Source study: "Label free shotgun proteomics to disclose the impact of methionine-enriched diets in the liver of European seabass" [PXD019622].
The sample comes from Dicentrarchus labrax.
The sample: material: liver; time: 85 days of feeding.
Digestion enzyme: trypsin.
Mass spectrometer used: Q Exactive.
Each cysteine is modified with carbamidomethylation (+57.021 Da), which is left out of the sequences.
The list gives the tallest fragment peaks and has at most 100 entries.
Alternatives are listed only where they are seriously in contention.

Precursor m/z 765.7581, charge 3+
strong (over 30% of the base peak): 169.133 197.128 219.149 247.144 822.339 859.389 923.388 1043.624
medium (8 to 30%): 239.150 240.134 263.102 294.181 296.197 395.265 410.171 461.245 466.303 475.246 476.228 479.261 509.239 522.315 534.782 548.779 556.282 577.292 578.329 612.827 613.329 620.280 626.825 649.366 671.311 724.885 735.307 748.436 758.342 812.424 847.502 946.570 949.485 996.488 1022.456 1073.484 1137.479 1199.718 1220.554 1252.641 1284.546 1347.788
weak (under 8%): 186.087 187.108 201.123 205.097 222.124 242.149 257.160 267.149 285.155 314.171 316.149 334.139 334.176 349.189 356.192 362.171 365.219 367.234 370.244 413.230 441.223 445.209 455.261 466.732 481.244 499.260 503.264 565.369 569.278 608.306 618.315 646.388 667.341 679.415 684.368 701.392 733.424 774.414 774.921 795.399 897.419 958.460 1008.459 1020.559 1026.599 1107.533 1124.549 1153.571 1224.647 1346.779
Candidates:
1) KQIENAQHFGVPVVVAVNAFK: 0.99
Formula: C106H167N29O28
Calculated mass: 2294.2535 Da
Bond coverage: 17 of 20
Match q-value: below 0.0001
Order not shown by the fragments: K1-Q2, E4-N5, F20-K21
What each peak is:
| m/z | ion |
|---|---|
| 1043.624 | y10 |
| 847.502 | y8 |
| 1252.641 | b11 |
| 577.292 | b10++ |
| 296.197 | int. VPV |
| 812.424 | b7 |
| 748.436 | y7 |
| 649.366 | y6 |
| 479.261 | y4 |
| 1199.718 | y12 |
| 475.246 | b8++ |
| 613.329 | b5 |
| 466.303 | int. PVVVA |
| 626.825 | b11++ |
| 395.265 | int. VPVV |
| 578.329 | y5 |
| 294.181 | y2 |
| 240.134 | y4++ |
| 522.315 | y10++ |
| 239.150 | b2-H2O |
| 949.485 | b8 |
| 724.885 | b13++ |
| 548.779 | b9++ |
| 946.570 | y9 |
| 1224.647 | a11 |
| 285.155 | int. AVN |
| 365.219 | y3 |
| 370.244 | b3 |
| 565.369 | int. PVVVAV |
| 257.160 | b2 |
| 1153.571 | b10 |
| 795.399 | b7-NH3 |
| 1346.779 | y13 |
| 356.192 | int. AVNA |
| 441.223 | int. HFGV |
| 667.341 | b6-NH3 |
| 334.176 | b6-NH3++ |
| 1026.599 | y10-NH3 |
| 618.315 | b11-NH3++ |
| 466.732 | b8-NH3++ |
| 774.414 | b14++ |
| 684.368 | b6 |